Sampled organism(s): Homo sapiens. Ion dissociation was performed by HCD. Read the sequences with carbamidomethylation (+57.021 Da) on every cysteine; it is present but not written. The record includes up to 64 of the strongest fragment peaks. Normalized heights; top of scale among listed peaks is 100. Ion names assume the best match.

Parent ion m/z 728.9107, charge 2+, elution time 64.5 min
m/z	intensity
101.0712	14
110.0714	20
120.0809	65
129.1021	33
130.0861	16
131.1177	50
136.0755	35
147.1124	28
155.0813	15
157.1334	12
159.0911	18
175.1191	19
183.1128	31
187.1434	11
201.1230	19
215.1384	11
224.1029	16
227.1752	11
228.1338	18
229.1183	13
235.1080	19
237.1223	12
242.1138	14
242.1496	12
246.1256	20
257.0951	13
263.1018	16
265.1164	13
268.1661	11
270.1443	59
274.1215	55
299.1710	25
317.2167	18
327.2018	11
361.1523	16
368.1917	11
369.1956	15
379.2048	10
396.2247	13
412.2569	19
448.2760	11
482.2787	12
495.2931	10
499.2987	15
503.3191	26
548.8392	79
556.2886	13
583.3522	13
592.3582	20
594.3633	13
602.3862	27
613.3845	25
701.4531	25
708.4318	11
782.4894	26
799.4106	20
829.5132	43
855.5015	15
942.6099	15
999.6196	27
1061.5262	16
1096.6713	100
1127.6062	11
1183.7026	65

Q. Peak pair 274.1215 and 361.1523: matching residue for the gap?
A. The match is serine (S): gap 87.0308, residue mass 87.0320.

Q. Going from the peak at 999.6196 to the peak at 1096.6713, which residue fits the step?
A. Peak-to-peak difference 97.0517; matches proline (P), residue mass 97.0528.

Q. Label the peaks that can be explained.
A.
* 101.0712 = imm(Q)
* 129.1021 = y1-18
* 130.0861 = y1-17
* 147.1124 = y1
* 155.0813 = internal PG
* 224.1029 = internal SPG-18
* 228.1338 = internal QV
* 242.1138 = internal SPG
* 242.1496 = internal IQ
* 246.1256 = a2
* 268.1661 = internal PGI
* 274.1215 = b2
* 299.1710 = internal GIQ
* 317.2167 = y3
* 327.2018 = internal QVV
* 361.1523 = b3
* 396.2247 = internal PGIQ
* 495.2931 = internal PGIQV
* 503.3191 = y5
* 548.8392 = y11^2
* 583.3522 = y12-18^2
* 592.3582 = y12^2
* 594.3633 = internal PGIQVV
* 602.3862 = y6
* 701.4531 = y7
* 829.5132 = y8
* 999.6196 = y10
* 1096.6713 = y11
* 1183.7026 = y12

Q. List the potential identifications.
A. {"LCSPGIQVVSVGIK": "99%"}

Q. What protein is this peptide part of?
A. Collagen alpha-1(VI) chain (COL6A1, P12109), residues 744 to 757.

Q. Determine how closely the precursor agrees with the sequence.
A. Error in ppm: -3.5 (calculated m/z 728.9132).

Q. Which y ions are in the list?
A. y1, y3, y5, y6, y7, y8, y10, y11 and y12.